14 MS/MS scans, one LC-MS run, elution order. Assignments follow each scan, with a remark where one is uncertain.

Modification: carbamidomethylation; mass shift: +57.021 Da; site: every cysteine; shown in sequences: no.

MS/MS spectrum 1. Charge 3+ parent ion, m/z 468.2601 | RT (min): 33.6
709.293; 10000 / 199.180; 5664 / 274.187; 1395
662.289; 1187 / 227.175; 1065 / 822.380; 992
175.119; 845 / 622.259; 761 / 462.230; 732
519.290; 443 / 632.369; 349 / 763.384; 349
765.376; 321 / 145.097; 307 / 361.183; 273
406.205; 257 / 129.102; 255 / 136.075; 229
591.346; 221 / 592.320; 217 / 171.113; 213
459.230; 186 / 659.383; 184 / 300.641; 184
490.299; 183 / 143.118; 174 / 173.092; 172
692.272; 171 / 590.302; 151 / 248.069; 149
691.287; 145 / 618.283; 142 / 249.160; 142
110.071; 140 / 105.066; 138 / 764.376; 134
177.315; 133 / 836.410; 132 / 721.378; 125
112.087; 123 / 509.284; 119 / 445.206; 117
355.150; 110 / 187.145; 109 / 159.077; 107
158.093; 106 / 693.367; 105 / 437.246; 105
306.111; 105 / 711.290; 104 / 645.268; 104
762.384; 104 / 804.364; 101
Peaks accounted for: {"112.087": "imm(R-NH3)", "158.093": "y1-NH3", "175.119": "y1", "490.299": "y4", "509.284": "b5", "591.346": "y5", "592.320": "b6-H2O", "693.367": "b7-H2O"}
Best hit: RPPTGTTTTTTIR (90%)
Modifications: none | Formula: C58H103N19O21 | Monoisotopic mass: 1401.7576 Da

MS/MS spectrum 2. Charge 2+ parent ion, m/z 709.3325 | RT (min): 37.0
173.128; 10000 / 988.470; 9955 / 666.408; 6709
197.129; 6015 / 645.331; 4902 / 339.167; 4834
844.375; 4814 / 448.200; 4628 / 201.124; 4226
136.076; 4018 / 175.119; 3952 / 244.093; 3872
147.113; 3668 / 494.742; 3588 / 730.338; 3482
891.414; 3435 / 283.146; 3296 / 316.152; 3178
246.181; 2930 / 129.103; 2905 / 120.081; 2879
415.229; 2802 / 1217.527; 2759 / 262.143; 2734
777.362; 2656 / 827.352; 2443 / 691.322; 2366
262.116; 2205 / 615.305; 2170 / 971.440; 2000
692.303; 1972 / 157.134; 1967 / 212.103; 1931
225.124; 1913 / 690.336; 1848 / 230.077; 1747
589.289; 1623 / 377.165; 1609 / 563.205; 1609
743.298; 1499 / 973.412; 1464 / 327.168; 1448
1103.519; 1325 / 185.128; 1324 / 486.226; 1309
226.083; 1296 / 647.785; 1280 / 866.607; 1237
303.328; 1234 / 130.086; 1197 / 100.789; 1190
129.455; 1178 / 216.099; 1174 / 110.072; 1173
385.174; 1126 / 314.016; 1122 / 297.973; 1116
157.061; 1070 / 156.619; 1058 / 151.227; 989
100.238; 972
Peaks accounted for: {"129.103": "y1-H2O", "130.086": "y1-NH3", "147.113": "y1", "173.128": "a2", "201.124": "b2", "246.181": "y2", "316.152": "b3", "486.226": "y9-NH3++", "494.742": "y9++", "589.289": "y5", "690.336": "y6", "777.362": "y7", "891.414": "y8", "971.440": "y9-NH3", "988.470": "y9", "1217.527": "y11"}
Best hit: SLDNPNSTNNDVK (99%)
Modifications: none | Formula: C56H92N18O25 | Monoisotopic mass: 1416.6481 Da

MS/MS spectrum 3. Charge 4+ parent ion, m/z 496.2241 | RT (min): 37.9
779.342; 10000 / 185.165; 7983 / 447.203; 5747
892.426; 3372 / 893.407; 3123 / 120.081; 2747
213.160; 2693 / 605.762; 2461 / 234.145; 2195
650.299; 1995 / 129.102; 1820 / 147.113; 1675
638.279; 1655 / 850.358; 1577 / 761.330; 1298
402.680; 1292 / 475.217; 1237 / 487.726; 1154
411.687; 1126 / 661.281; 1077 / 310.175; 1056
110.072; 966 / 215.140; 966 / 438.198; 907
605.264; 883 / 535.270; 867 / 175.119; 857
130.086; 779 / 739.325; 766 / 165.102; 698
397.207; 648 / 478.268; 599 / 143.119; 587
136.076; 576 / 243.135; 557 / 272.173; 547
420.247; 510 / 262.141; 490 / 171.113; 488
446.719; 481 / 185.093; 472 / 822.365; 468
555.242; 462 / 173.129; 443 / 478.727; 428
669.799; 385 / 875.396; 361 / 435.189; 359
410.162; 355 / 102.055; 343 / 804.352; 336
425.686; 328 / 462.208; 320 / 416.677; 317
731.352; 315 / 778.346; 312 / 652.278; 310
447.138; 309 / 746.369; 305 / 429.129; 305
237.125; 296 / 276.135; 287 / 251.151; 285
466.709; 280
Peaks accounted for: {"102.055": "imm(E)", "110.072": "imm(H)", "129.102": "y1-H2O", "130.086": "y1-NH3", "147.113": "y1", "215.140": "a2", "234.145": "y2", "243.135": "b2", "535.270": "y5", "605.264": "b11++", "804.352": "y15-H2O++"}
Best hit: IENADGEHEDVTHVSDSK (90%)
Modifications: none | Formula: C80H124N24O35 | Monoisotopic mass: 1980.8661 Da
Further peaks fit a co-eluting peptide: VLEDDSVSK [z=2] - b2 213.160, y4 420.247, y6 650.299, y7 779.342, y8 892.426

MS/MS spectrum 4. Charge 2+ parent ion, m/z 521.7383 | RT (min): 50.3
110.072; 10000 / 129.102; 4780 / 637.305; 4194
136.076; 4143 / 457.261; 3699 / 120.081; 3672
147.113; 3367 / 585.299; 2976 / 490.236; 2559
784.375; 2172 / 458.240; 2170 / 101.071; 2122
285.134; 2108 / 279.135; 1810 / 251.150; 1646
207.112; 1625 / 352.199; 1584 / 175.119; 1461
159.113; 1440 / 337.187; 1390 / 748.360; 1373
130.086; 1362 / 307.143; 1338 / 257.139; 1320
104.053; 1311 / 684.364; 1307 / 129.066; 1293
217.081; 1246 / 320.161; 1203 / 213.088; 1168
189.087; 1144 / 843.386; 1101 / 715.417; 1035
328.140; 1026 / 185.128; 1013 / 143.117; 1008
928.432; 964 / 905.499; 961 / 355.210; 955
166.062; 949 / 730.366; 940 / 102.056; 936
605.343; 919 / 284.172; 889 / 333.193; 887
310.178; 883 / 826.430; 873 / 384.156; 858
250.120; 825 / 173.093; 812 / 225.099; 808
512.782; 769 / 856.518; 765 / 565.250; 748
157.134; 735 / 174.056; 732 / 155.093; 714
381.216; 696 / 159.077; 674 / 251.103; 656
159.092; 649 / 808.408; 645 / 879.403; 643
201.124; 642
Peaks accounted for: {"120.081": "imm(F)", "175.119": "y1", "490.236": "y4", "637.305": "y5", "784.375": "y6", "928.432": "y8"}
Best hit: GGGSFFSNNR (90%)
Modifications: none | Formula: C44H63N15O15 | Monoisotopic mass: 1041.4628 Da
Further peaks fit a co-eluting peptide: IHTPSPDMVTEAHK [z=3] - y1 147.113, b2 251.150, y2 284.172, b3 352.199, y3 355.210, y5 585.299, y6 684.364, b7 748.360, b8 879.403

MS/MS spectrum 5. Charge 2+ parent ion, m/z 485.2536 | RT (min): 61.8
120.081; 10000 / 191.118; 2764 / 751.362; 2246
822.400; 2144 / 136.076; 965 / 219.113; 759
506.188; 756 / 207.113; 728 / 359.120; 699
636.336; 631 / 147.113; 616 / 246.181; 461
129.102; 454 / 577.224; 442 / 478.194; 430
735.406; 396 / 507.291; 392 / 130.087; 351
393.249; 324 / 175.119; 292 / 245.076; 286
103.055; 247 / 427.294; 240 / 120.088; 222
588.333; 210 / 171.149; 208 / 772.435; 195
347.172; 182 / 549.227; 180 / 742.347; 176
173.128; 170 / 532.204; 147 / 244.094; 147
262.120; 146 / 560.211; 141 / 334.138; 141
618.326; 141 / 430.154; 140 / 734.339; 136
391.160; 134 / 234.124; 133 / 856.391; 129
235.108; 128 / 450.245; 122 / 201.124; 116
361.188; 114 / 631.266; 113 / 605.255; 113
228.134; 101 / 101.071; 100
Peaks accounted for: {"101.071": "imm(Q)", "120.081": "imm(F)", "129.102": "y1-H2O", "130.087": "y1-NH3", "136.076": "imm(Y)", "147.113": "y1", "191.118": "internal FA-CO", "207.113": "a2", "219.113": "internal FA", "235.108": "b2", "347.172": "internal FAQ", "588.333": "y5", "735.406": "y6"}
Best hit: AYFAQIEK (90%)
Modifications: none | Formula: C46H68N10O13 | Monoisotopic mass: 968.4967 Da

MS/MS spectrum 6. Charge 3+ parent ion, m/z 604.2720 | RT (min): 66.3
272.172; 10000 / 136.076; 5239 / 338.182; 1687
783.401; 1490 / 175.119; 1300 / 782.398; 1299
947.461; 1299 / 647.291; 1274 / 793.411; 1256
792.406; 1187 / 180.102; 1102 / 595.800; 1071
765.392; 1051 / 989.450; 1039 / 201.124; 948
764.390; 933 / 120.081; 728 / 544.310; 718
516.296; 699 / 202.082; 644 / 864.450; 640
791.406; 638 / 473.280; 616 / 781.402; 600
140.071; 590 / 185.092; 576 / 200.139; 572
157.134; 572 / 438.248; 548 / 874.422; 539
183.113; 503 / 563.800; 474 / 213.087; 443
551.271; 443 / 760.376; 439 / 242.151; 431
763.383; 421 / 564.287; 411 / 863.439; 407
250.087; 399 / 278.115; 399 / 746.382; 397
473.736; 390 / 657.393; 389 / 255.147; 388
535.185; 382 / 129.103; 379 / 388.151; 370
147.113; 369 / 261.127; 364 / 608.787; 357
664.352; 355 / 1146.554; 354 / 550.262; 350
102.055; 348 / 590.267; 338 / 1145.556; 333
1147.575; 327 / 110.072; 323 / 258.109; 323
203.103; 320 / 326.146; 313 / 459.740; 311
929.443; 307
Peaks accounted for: {"102.055": "a1", "110.072": "imm(H)", "136.076": "imm(Y)", "175.119": "y1", "203.103": "a2", "213.087": "b2-H2O", "338.182": "y2", "590.267": "y4", "608.787": "y10++", "647.291": "y5", "760.376": "y6", "874.422": "y7", "989.450": "y8"}
Best hit: ETSNYNIDNLGHDYR (99%)
Modifications: none | Formula: C76H111N23O29 | Monoisotopic mass: 1809.7918 Da

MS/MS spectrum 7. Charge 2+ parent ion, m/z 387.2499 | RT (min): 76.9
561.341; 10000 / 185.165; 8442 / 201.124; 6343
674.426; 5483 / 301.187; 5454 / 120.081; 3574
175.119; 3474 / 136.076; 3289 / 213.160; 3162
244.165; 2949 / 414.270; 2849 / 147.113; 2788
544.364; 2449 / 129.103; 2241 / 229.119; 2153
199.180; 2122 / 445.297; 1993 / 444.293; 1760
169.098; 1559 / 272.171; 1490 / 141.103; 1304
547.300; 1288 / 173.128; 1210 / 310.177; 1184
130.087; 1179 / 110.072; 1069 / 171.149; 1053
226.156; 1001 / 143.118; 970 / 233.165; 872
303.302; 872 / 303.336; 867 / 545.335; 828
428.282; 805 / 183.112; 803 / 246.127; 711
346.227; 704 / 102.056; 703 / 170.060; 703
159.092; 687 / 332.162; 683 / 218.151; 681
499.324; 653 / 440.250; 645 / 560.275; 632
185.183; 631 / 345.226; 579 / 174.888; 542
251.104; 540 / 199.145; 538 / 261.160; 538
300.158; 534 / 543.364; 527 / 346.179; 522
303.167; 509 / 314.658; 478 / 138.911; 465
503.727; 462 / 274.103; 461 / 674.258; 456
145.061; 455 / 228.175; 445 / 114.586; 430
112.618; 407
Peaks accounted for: {"120.081": "imm(F)", "129.103": "y1-H2O", "130.087": "y1-NH3", "147.113": "y1", "185.165": "a2", "213.160": "b2", "226.156": "y2-H2O", "233.165": "internal LF-CO", "244.165": "y2", "261.160": "internal LF", "301.187": "y3", "414.270": "y4", "561.341": "y5", "674.426": "y6"}
Best hit: VLFLGPK (99%)
Modifications: none | Formula: C39H64N8O8 | Monoisotopic mass: 772.4847 Da

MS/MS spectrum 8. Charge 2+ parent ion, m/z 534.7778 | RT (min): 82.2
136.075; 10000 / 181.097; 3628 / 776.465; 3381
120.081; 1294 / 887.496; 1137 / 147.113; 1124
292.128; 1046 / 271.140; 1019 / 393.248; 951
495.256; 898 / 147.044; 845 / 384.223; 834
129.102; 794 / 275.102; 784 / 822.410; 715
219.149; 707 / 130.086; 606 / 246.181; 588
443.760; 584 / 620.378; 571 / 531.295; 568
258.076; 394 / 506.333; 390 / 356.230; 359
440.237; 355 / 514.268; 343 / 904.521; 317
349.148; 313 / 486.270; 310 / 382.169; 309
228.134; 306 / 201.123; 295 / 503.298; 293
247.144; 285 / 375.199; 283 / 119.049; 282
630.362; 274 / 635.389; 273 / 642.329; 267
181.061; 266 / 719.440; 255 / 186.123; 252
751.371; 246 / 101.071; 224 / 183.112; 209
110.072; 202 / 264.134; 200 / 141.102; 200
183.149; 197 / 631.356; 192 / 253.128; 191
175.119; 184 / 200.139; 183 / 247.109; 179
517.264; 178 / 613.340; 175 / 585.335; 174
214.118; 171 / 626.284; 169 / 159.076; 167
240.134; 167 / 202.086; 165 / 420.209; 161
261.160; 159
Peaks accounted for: {"120.081": "imm(F)", "175.119": "y1", "219.149": "a2", "247.144": "b2", "751.371": "y6", "822.410": "y7"}
Best hit: FVASIDFNR (55%); none of these (45%)

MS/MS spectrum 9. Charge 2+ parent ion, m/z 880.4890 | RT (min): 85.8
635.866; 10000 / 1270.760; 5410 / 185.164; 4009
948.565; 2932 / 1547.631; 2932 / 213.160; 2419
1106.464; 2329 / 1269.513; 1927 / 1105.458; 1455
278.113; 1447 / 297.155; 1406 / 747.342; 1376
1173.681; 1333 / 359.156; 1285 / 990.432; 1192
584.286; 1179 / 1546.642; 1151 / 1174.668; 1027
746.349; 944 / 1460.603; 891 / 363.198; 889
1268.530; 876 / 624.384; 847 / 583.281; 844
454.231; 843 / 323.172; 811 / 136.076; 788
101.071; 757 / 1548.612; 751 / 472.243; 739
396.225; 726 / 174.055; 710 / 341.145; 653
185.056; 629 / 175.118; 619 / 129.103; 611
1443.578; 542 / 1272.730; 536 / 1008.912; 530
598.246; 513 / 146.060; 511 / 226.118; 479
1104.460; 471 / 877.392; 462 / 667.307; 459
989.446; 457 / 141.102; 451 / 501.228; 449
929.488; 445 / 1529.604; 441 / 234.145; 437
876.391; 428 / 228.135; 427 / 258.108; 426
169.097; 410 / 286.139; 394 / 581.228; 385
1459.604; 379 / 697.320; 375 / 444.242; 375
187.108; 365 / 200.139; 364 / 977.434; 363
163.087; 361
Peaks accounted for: {"101.071": "imm(Q)", "175.118": "y1", "226.118": "internal PGA", "228.135": "internal GAV", "258.108": "b3-H2O", "323.172": "internal PPQ", "359.156": "b4-H2O", "472.243": "b5-H2O", "624.384": "y6", "635.866": "y13++", "948.565": "y10", "1173.681": "y12"}
Best hit: TSSTLPPQPGAVPALAPR (90%)
Modifications: none | Formula: C78H130N22O24 | Monoisotopic mass: 1758.9628 Da

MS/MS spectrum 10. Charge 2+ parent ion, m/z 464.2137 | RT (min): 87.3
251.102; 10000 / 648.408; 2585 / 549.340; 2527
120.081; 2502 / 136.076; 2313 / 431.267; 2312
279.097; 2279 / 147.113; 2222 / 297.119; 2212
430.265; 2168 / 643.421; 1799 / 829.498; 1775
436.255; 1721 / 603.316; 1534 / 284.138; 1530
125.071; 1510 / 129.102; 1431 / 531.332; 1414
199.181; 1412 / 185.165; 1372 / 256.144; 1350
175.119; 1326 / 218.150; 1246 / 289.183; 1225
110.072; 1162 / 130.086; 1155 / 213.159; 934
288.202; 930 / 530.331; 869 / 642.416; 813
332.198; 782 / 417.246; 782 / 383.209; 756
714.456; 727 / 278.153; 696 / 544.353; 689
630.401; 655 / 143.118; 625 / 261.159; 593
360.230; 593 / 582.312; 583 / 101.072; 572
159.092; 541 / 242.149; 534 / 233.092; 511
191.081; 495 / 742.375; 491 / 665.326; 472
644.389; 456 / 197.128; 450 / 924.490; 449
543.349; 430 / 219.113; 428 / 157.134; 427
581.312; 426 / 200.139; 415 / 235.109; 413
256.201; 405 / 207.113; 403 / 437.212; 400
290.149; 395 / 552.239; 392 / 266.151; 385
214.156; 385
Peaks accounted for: {"120.081": "imm(F)", "175.119": "y1", "235.109": "a2", "290.149": "y2", "437.212": "y3", "552.239": "y4", "665.326": "y5"}
Best hit: FDIDFDR (90%)
Modifications: none | Formula: C42H58N10O14 | Monoisotopic mass: 926.4134 Da

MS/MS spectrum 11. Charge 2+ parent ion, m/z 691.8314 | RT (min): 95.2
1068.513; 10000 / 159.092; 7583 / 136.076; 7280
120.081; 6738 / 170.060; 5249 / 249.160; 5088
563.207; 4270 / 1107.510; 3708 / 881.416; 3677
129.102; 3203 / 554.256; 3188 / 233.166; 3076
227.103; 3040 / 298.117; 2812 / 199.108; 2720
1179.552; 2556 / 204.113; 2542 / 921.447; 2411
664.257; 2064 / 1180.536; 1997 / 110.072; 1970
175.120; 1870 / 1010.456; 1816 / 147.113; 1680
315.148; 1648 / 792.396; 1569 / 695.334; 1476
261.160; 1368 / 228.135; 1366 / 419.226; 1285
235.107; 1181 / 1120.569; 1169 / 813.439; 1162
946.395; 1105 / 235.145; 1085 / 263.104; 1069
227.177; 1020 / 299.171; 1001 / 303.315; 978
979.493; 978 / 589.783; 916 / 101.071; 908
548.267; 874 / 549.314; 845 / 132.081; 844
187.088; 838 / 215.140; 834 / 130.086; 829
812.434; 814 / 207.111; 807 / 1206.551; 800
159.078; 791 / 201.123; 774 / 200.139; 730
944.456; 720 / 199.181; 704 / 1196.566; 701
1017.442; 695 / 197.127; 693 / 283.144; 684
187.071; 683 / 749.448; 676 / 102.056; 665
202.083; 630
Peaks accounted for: {"101.071": "imm(Q)", "102.056": "imm(E)", "120.081": "imm(F)", "159.092": "imm(W)", "175.120": "y1", "298.117": "b2-NH3", "315.148": "b2", "549.314": "y4", "589.783": "y9-H2O++", "792.396": "y6", "921.447": "y7", "1068.513": "y8", "1179.552": "y9-NH3", "1196.566": "y9"}
Best hit: WQFENENFIR (99%)
Modifications: none | Formula: C64H87N17O18 | Monoisotopic mass: 1381.6415 Da
Further peaks fit a co-eluting peptide: YIPEWFETGNK [z=2] - y1 147.113, y4 419.226, y5 548.267, y6 695.334, y7 881.416, y8 1010.456, y9 1107.510

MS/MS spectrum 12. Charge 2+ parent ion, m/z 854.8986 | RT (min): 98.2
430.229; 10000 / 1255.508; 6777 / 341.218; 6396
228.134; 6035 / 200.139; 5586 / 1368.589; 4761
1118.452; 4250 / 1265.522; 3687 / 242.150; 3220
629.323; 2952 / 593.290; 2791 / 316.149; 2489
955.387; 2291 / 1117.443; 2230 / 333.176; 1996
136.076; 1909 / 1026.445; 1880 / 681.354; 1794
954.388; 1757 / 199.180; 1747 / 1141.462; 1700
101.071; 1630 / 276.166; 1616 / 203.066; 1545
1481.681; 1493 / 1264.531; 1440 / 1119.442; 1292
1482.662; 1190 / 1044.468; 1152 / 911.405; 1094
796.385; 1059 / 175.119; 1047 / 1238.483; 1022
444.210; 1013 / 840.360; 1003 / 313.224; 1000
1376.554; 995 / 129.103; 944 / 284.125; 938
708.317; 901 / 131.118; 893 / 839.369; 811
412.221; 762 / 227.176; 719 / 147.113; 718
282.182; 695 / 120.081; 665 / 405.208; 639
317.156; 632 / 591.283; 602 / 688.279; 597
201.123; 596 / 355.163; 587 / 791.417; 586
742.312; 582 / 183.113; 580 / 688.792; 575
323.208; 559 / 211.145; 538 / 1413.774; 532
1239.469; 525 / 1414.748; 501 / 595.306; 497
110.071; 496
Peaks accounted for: {"136.076": "imm(Y)", "175.119": "y1", "199.180": "internal LL-CO", "200.139": "a2", "227.176": "internal LL", "228.134": "b2", "276.166": "y2", "313.224": "a3", "323.208": "b3-H2O", "341.218": "b3", "405.208": "y3", "681.354": "y5", "796.385": "y6", "911.405": "y7", "1026.445": "y8", "1141.462": "y9", "1238.483": "y10-NH3", "1255.508": "y10", "1368.589": "y11", "1481.681": "y12"}
Best hit: NLLINDDDDYLETR (90%)
Modifications: none | Formula: C72H113N19O29 | Monoisotopic mass: 1707.7952 Da

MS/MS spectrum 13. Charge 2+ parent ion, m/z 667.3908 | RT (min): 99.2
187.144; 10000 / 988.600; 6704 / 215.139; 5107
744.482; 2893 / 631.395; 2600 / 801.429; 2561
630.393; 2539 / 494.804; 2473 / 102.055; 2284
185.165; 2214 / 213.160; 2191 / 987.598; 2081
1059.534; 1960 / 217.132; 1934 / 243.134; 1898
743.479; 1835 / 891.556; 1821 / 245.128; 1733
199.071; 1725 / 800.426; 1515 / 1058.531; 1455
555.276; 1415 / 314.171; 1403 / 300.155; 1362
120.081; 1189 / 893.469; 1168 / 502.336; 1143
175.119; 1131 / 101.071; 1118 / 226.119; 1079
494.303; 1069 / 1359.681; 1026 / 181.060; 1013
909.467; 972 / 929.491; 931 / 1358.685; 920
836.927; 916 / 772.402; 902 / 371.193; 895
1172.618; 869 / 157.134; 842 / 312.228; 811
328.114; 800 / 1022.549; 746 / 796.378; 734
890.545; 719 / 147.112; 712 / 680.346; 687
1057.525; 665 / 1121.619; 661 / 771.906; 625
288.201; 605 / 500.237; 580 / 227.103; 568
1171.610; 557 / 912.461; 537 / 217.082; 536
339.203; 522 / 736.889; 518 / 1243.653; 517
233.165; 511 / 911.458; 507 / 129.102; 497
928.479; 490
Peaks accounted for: {"129.102": "y1-H2O", "147.112": "y1", "185.165": "a2", "213.160": "b2", "312.228": "b3", "796.378": "y7", "909.467": "y8", "1022.549": "y9", "1121.619": "y10"}
Best hit: VIVILTDVYGNK (90%)
Modifications: none | Formula: C62H104N14O18 | Monoisotopic mass: 1332.7653 Da

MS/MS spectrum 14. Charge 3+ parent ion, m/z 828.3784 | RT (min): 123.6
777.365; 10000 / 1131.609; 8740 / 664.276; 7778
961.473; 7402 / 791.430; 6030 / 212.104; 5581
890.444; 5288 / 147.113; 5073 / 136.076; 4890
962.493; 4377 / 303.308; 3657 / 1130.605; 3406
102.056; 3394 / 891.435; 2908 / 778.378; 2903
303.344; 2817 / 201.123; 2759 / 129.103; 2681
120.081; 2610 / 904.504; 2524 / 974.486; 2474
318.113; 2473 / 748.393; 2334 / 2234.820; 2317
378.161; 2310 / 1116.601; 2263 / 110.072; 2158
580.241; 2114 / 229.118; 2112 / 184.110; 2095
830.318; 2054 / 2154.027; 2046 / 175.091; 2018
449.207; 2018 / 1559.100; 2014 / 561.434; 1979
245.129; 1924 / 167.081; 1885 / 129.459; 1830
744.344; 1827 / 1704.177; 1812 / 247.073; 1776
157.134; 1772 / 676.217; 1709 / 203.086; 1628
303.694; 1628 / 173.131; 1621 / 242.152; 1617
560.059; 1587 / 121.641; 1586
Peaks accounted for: {"102.056": "imm(E)", "129.103": "y1-H2O", "136.076": "imm(Y)", "147.113": "y1", "175.091": "a2", "201.123": "y2-NH3", "203.086": "b2", "242.152": "internal GLA", "318.113": "b3", "580.241": "b5", "664.276": "y6", "777.365": "y7", "890.444": "y8", "961.473": "y9", "1131.609": "y11"}
Best hit: AMDYVLDDNADEGLALLDESDAK (90%)
Modifications: none | Formula: C104H163N25O43S | Monoisotopic mass: 2482.1057 Da

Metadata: The peptides result from digestion with trypsin. Fragmentation was carried out by HCD.